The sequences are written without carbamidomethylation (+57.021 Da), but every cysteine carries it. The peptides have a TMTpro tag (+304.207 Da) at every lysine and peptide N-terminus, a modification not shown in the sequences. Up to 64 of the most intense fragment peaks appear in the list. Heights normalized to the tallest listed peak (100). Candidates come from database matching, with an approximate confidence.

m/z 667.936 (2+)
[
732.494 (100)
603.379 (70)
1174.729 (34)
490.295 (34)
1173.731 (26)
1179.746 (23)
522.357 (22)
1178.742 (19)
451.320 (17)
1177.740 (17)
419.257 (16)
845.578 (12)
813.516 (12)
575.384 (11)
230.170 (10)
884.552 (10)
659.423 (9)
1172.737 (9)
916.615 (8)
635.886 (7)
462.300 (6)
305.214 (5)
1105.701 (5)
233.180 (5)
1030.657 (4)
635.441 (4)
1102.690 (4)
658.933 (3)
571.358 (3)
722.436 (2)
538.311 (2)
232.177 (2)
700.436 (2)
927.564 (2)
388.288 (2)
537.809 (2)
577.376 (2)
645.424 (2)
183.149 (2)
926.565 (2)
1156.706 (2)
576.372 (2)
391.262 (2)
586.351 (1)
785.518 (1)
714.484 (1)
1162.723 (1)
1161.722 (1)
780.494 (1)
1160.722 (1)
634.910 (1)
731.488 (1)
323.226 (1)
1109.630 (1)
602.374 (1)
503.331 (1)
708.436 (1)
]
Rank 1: NALPIAK (85%); another sequence or form (15%)
Formula: C49[13C]14H109N11[15N]4O15
Intensity explained: 63%
Cleavages seen: 6 of 6
Order taken from the database: none
Peak annotations: y4 at 732.494; b3 at 603.379; b2 at 490.295; y2 at 522.357; y1 at 451.320; b1 at 419.257; y5 at 845.578; b5 at 813.516; a3 at 575.384; b6 at 884.552; p-NH3++ at 659.423; y6 at 916.615; a2 at 462.300; tag ion at 305.214; y3 at 635.441; p-H2O++ at 658.933; b4 at 700.436; a1 at 391.262; b3-NH3 at 586.351; a5 at 785.518; y4-H2O at 714.484

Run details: The sample comes from Mus musculus. Sample details: extract: streptavidin-enriched biotinylated proteins; fraction: fraction 9. Enzyme used for proteolysis: trypsin. Fragmented by HCD.